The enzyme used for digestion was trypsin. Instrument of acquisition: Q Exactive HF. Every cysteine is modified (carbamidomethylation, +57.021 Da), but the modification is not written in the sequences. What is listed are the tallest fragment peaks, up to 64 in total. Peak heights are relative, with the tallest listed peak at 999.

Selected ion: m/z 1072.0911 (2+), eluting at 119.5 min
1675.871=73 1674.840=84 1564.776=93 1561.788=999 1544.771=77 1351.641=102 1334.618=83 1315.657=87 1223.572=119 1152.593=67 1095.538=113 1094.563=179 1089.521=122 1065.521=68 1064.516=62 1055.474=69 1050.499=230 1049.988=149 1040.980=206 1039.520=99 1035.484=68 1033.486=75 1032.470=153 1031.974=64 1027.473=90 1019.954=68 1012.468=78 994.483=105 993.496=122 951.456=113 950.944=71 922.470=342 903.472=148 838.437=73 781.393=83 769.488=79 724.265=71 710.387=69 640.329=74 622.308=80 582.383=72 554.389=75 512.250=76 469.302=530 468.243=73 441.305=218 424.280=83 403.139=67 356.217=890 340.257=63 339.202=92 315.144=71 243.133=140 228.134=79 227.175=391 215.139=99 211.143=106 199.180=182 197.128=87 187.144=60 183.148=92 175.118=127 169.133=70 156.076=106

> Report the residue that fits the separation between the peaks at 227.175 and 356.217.
It works out to 129.042, which fits glutamate (E) (residue mass 129.043).

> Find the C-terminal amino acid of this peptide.
Residue: lysine (K).

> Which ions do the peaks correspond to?
512.250 -> y4 | 710.387 -> y6 | 922.470 -> y8 | 993.496 -> y9 | 1094.563 -> y10 | 1351.641 -> y12 | 1561.788 -> y14 | 781.393 -> y14²⁺ | 227.175 -> b2 | 356.217 -> b3 | 469.302 -> b4 | 582.383 -> b5 | 1334.618 -> y12-NH3 | 1544.771 -> y14-NH3 | 199.180 -> a2 | 441.305 -> a4 | 554.389 -> a5 | 183.148 -> IP-CO internal | 211.143 -> IP internal | 215.139 -> LE-CO internal | 243.133 -> LE internal | 339.202 -> PIQ internal | 468.243 -> PIQE internal | 640.329 -> PIQETA internal

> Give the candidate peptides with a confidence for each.
LLEIIPIQETAPDVVSFMK
Estimated confidence: 99%

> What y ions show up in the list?
y4, y6, y8, y9, y10, y12 and y14.

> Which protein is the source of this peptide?
Enoyl-CoA hydratase/3-hydroxyacyl-CoA dehydrogenase (BATR1942_14340, A0ABM5M0Z0), residues 170 to 188.

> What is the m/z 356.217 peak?
Ion b3 is the peak at m/z 356.217: the first 3 residues (LLE), charge 1+.

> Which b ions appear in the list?
b2, b3, b4 and b5.